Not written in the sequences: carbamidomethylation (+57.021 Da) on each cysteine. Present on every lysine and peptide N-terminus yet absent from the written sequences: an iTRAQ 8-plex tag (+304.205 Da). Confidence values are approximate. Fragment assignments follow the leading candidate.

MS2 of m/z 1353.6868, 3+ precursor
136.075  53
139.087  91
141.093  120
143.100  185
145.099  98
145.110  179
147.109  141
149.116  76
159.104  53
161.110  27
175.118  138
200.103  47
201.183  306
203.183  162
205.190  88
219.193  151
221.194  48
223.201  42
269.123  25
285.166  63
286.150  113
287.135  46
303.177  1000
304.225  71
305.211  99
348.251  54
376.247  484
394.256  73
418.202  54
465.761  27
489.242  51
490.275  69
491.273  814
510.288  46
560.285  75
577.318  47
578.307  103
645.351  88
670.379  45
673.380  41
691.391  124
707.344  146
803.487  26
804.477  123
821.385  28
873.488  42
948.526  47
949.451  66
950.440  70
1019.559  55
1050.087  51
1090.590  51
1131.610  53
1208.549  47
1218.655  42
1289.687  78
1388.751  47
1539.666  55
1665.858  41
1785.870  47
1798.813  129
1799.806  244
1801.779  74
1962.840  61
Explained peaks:
Imm-Y 136.08
y1 175.12
internal-AQ 200.10
y2-H2O 285.17
y2-NH3 286.15
internal-SGAA 287.14
y2 303.18
tag ion 305.21
a1 348.25
b1 376.25
y3 418.20
y4 489.24
b2 491.27
y5 560.29
b3 578.31
b4-H2O 673.38
b4 691.39
y6 707.34
b5 804.48
y7 821.39
b6-H2O 873.49
b7 948.53
y9 949.45
b8 1019.56
b9 1090.59
y11 1208.55
b10 1218.66
b11 1289.69
b12 1388.75
b14 1665.86
y16 1798.81
y16 isotope 1799.81
Candidates, best first:
1. AN[Deamidated]SLISGAAQAVYNKYPYTTQMQGANFAADQR (confidence 99%)
PTMs: deamidation on N2
Elemental formula: C164[13C]14H276N48[15N]2O56S
Calculated mass: 4058.0417 Da
Error: -0.8 ppm

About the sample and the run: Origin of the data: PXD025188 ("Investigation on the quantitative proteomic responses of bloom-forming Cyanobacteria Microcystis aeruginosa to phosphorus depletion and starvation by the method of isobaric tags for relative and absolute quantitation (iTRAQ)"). This sample is of Microcystis aeruginosa origin. Conditions of this sample: strain: FACHB-905; material: cells; medium: BG-11 with varied phosphorus; time: 7 days; mixed conditions: phosphorus 5.4 mg/L (2 replicates), 0.054 mg/L (3 replicates), 0 mg/L (3 replicates); fraction: SCX fraction 8. Proteolysis: trypsin. The measurements used Q Exactive HF as the mass spectrometer and HCD for fragmentation.